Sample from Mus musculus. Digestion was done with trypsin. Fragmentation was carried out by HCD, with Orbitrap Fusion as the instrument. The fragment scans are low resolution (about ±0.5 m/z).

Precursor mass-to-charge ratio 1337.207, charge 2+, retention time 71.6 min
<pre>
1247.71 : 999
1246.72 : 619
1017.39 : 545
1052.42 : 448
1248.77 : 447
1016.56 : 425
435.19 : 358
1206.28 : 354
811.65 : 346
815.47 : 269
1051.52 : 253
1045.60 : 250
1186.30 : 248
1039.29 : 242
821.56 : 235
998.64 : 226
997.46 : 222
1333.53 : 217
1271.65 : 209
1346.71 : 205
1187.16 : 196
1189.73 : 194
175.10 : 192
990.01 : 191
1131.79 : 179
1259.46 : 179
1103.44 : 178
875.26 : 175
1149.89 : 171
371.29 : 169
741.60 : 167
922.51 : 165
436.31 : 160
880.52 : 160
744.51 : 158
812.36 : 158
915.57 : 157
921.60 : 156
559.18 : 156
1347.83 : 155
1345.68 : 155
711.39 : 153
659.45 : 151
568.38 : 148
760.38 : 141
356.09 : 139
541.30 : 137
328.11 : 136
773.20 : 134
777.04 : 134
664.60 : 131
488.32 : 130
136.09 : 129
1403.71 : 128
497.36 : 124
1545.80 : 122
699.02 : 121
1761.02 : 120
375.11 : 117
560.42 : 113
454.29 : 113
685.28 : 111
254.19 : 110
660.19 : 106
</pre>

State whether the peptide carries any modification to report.
Negative.

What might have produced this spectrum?
1) ASTDIAGQAVTISLVPVEEQTKPYR (confidence 99%)

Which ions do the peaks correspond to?
imm. Y: 136.09
y1: 175.10
b4: 375.11
y3: 435.19
b5: 488.32
b6-H2O: 541.30
b6: 559.18
y5: 664.60
b8: 744.51
b9: 815.47
y15 2+: 880.52
y7: 921.60
b11-H2O: 997.46
b11-NH3: 998.64
y10: 1246.72
y11: 1345.68
y13: 1545.80

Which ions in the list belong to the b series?
b4, b5, b6, b8 and b9.

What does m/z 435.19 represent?
m/z 435.19 represents y3, namely the last 3 residues (PYR), charge 1+.